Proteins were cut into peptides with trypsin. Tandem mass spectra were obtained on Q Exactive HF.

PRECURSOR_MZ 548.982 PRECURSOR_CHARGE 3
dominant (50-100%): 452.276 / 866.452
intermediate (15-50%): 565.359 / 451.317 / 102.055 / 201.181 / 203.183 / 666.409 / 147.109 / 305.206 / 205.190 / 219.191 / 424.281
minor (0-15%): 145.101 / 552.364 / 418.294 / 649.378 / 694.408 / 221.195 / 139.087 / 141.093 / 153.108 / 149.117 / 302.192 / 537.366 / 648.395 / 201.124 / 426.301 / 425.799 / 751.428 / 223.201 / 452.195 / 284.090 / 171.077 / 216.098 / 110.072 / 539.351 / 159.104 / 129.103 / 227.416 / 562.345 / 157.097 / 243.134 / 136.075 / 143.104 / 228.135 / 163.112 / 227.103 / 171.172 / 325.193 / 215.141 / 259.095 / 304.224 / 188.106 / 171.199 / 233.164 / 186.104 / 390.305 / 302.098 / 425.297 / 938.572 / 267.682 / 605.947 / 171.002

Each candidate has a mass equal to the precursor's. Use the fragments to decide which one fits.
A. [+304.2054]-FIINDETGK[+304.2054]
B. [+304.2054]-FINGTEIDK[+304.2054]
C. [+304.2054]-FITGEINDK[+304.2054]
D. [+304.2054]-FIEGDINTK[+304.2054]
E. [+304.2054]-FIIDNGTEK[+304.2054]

D = [+304.2054]-FIEGDINTK[+304.2054]. Matched b and y ions stand at 3 for A, 3 for B, 4 for C, 8 for D and 3 for E.

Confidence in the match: 0.99
Annotation:
immonium E: 102.055
NT internal: 216.098
IN internal: 228.135
IE internal: 243.134
y2-H2O^2: 267.682
EGD internal: 302.098
y3-NH3^2: 325.193
a1: 424.281
y1: 451.317
b1: 452.276
a2: 537.366
y2: 552.364
b2: 565.359
y3-H2O: 648.395
y3-NH3: 649.378
y3: 666.409
b3: 694.408
b4: 751.428
b5: 866.452